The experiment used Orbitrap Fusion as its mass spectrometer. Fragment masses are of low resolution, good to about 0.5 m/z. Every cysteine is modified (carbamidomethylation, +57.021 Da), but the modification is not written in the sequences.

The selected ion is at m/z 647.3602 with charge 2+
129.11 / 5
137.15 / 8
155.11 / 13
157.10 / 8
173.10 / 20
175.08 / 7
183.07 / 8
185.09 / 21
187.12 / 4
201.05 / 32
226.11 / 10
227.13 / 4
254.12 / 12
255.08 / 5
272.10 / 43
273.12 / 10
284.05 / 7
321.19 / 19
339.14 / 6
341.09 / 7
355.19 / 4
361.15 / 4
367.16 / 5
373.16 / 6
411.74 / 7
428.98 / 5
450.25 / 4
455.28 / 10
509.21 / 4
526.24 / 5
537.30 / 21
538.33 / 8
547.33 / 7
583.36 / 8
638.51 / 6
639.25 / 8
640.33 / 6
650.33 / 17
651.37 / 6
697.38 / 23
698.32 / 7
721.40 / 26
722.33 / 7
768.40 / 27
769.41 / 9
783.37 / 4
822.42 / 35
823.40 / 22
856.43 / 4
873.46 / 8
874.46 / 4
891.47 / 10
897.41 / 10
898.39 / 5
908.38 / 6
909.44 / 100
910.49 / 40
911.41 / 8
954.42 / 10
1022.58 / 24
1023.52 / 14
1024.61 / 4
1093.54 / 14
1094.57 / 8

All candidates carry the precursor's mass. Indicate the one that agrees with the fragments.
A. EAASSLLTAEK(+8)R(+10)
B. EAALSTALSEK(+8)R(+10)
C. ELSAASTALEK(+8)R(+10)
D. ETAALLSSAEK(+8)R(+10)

B

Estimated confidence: 99%
Assigned peaks:
y1: 185.09
y2: 321.19
y3: 450.25
y4: 537.30
y5: 650.33
y6: 721.40
y6 2+: 361.15
y7: 822.42
y7 2+: 411.74
y8: 909.44
y8 2+: 455.28
y9: 1022.58
y10: 1093.54
y10 2+: 547.33
b2: 201.05
b3: 272.10
y8-H2O: 891.47
b2-H2O: 183.07
b3-H2O: 254.12
b4-H2O: 367.16
a2: 173.10
p-H2O 2+: 638.51
y4 isotope: 538.33
y5 isotope: 651.37
y6 isotope: 722.33
y7 isotope: 823.40
y8 isotope: 910.49
y9 isotope: 1023.52
y10 isotope: 1094.57